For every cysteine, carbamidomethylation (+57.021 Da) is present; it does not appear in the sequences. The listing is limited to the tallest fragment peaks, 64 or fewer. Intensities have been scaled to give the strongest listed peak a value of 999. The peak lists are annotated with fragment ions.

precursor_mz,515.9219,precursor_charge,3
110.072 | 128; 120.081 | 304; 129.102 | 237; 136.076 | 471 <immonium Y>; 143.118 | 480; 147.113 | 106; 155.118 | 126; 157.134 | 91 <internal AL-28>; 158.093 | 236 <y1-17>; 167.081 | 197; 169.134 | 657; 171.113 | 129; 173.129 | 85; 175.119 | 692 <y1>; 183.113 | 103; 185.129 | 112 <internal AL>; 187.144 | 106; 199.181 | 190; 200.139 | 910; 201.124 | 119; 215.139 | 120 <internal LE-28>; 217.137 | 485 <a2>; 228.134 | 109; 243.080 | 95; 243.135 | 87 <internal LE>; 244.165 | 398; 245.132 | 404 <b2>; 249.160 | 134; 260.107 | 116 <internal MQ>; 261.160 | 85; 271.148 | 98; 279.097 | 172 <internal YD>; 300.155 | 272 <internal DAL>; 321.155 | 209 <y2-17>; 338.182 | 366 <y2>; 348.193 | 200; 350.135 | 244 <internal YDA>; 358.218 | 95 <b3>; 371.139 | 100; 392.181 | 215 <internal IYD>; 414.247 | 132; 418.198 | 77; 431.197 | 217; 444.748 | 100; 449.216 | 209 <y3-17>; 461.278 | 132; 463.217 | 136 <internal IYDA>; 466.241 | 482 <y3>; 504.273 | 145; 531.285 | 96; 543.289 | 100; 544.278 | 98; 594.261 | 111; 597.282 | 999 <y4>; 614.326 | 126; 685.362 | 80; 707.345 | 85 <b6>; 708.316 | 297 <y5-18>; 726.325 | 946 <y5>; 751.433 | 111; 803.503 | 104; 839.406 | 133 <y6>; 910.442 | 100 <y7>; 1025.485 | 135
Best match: LMIYDALEMQYR (very strong, 99%)
Modifications: none; Calculated mass: 1544.7367 Da; Precursor error: +4.6 ppm; Explained intensity: 53%; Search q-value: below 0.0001; Protein match: Adenylyltransferase/sulfurtransferase MoeZ (moeZ, A0ABY6IB72); Species: Streptomyces peucetius; Order not shown by the fragments: L1-M2, Y4-D5

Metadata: The sample originates from Streptomyces peucetius subsp. caesius. The digest was prepared with trypsin. The mass spectrometer used was Q Exactive HF, with HCD as the fragmentation method.